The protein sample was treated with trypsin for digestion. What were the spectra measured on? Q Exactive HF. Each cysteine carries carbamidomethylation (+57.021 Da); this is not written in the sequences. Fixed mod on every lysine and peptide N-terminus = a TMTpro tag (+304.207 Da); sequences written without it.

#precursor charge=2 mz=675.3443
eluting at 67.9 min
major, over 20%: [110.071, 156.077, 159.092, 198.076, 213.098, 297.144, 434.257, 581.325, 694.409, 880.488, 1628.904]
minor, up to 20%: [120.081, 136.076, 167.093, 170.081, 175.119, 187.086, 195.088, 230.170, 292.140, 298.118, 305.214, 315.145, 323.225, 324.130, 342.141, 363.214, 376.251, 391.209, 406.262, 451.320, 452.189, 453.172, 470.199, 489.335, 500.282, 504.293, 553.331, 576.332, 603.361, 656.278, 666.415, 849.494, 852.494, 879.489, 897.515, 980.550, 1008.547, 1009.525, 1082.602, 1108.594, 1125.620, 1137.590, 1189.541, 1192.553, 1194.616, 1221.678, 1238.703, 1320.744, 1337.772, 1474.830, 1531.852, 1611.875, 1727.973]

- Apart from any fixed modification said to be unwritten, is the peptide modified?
  None to report.

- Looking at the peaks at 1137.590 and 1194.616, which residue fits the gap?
  The match is glycine (G): gap 57.026, residue mass 57.021.

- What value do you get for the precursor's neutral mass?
  Multiplying (m/z − 1.00728) by 2 gives a neutral mass of 1348.674 Da.

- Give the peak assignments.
  156.077: y1+ +H, 213.098: y2+ +G, 342.141: y3+ +E, 470.199: y4+ +Q, 656.278: y5+ +W, 434.257: b1+ +E, 581.325: b2+ +F, 694.409: b3+ +L, 880.488: b4+ +W, 1008.547: b5+ +Q, 1137.590: b6+ +E, 1194.616: b7+ +G, 195.088: y2-H2O+, 324.130: y3-H2O+, 452.189: y4-H2O+, 453.172: y4-NH3+, 406.262: a1+, 553.331: a2+, 666.415: a3+, 852.494: a4+, 980.550: a5+, 315.145: int WQ, 110.071: imm(H), 120.081: imm(F), 159.092: imm(W), 305.214: whole tag

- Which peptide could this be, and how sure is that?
  EFLWQEGH [high, 99%]

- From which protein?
  Bifunctional glutamate/proline--tRNA ligase (Eprs1, A0A8I6GJ92), residues 1173 to 1180 (not unique: other genes encoding it, 1).

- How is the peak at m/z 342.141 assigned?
  The ion y3+ gives the peak at m/z 342.141; it corresponds to the last 3 residues (EGH), charge 1+.

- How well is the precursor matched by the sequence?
  The expected m/z is 675.3441, making the error +0.3 ppm.